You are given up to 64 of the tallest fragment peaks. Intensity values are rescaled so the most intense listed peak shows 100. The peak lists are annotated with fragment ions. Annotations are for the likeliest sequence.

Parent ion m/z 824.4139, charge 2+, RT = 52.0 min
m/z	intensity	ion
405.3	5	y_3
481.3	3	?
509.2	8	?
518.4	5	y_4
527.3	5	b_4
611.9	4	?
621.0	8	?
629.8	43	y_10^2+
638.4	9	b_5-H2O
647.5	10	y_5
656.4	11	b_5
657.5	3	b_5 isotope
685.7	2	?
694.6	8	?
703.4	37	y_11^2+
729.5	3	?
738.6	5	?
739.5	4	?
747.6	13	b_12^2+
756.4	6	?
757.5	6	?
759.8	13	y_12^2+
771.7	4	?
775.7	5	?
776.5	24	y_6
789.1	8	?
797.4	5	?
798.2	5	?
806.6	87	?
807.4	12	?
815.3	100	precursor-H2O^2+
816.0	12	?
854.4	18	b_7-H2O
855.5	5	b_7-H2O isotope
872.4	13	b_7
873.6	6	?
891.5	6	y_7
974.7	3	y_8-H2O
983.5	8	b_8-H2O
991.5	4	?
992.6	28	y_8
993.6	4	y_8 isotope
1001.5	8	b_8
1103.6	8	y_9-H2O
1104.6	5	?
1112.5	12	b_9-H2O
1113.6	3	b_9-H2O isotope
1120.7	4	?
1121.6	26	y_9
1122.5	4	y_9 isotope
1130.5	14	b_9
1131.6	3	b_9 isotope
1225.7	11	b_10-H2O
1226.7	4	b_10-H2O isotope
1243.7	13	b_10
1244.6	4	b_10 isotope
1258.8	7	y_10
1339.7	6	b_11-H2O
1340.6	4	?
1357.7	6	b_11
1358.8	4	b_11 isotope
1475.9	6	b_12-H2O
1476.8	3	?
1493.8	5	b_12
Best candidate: ELFHETDEEINK[+8.0142]K[+8.0142]
Confidence: very strong
Alternatives: none in contention
Modifications: a heavy SILAC label on K12 and a heavy SILAC label on K13; Molecular formula: C59[13C]12H110N14[15N]4O26; Matched intensity: 70%; Bond coverage: 12 of 12; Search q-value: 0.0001; Source protein: Triosephosphate isomerase (tpiA, A6QF83); Species: Staphylococcus aureus; Neutral mass: 1646.813 Da; Stretches of unproven order: none

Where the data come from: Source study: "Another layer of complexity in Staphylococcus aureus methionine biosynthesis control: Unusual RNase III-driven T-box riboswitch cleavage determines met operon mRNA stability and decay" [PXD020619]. Sample from Staphylococcus aureus subsp. aureus str. Newman. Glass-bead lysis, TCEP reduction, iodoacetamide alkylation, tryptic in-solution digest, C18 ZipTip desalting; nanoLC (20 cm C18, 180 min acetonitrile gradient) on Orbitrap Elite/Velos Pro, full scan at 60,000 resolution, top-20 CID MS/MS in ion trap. The digestion used trypsin. MS2 fragmentation method: CID. Fragment tolerance: 0.5 m/z.